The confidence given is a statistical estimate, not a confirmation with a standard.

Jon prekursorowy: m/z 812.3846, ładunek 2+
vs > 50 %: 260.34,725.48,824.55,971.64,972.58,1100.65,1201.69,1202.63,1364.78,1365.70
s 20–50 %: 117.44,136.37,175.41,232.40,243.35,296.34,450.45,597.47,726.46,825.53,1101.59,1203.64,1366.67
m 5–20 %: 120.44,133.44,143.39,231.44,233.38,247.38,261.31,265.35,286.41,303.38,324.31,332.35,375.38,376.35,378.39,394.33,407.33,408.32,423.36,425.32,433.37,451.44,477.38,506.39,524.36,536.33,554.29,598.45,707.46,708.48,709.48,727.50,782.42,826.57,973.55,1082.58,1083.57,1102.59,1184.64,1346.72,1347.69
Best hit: VC[Carbamidomethyl]YTEFVQFFQR
Estimated probability: 99%
PTMs: carbamidomethylation on C2; Calculated monoisotopic mass: 1622.7551 Da; Explained intensity: 74%; Bond coverage: 10 of 11; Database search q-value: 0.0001; Neutral mass: 1622.755 Da; Stretches of unproven order: V1-C2
Peaks accounted for:
136.37,imm. Y
175.41,y1
260.34,b2
303.38,y2
423.36,b3
433.37,y3-NH3
450.45,y3
451.44,y3 13C
506.39,b4-H2O
524.36,b4
597.47,y4
598.45,y4 13C
707.46,y5-H2O
708.48,y5-NH3
709.48,y5-NH3 13C
725.48,y5
726.46,y5 13C
782.42,b6-H2O
824.55,y6
825.53,y6 13C
971.64,y7
972.58,y7 13C
1082.58,y8-H2O
1083.57,y8-NH3
1100.65,y8
1101.59,y8 13C
1184.64,y9-NH3
1201.69,y9
1202.63,y9 13C
1346.72,y10-H2O
1347.69,y10-NH3
1364.78,y10
1365.70,y10 13C

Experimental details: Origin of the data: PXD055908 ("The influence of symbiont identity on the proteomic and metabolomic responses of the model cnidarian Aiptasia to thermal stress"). Sampled organism(s): Exaiptasia diaphana. Conditions of this sample: material: host tissue fraction (symbionts removed). Digested with trypsin. Fragmentation was carried out by HCD, with Orbitrap Fusion Lumos as the instrument. MS2 resolution: low (0.5 m/z tolerance).